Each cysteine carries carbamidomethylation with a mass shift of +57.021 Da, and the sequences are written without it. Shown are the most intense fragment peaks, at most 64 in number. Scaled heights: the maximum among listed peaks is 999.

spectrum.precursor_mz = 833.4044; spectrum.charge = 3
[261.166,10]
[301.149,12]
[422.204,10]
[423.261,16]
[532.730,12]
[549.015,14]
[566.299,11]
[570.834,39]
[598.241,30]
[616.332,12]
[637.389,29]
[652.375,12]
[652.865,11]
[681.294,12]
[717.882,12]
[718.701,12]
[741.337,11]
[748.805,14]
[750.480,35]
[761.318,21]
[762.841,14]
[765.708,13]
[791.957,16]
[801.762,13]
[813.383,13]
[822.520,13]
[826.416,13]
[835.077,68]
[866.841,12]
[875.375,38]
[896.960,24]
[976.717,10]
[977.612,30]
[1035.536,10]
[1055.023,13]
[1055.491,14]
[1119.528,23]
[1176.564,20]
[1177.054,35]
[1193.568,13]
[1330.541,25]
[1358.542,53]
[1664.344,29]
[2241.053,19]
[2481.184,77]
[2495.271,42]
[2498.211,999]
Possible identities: {"LFECDRDQMYYNLLK(+86.04)LYK": "85%"}
PTMs: hydroxyisobutyrylation on K15; Calculated mass: 2497.2022 Da; Matched intensity: 68%; Cleavages seen: 10 of 17; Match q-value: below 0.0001; Source protein: Leucine-rich PPR motif-containing protein, mitochondrial (Lrpprc, Q6PB66); Residues: 948-965; Organism: Mus musculus; Measured neutral mass: 2497.191 Da; Order taken from the database: L1-F2, C4-Q8, N12-L13, L16-Y17
Explained peaks:
  423.26 y3
  532.73 b8++
  570.83 y8++
  598.24 b9++
  637.39 y4
  652.38 y9++
  717.88 y10++
  750.48 y5
  761.32 b11++
  977.61 y7
  1055.02 y15++
  1119.53 y16++
  1176.56 b17++
  1358.54 b10
  2498.21 p

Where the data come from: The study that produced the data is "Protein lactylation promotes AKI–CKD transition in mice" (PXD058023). The sample was sourced from Mus musculus. Sample details: material: kidney. Proteolytic enzyme: trypsin. Run on timsTOF Pro. Multiply charged fragments may be listed at their singly charged m/z, since the data were charge-deconvoluted.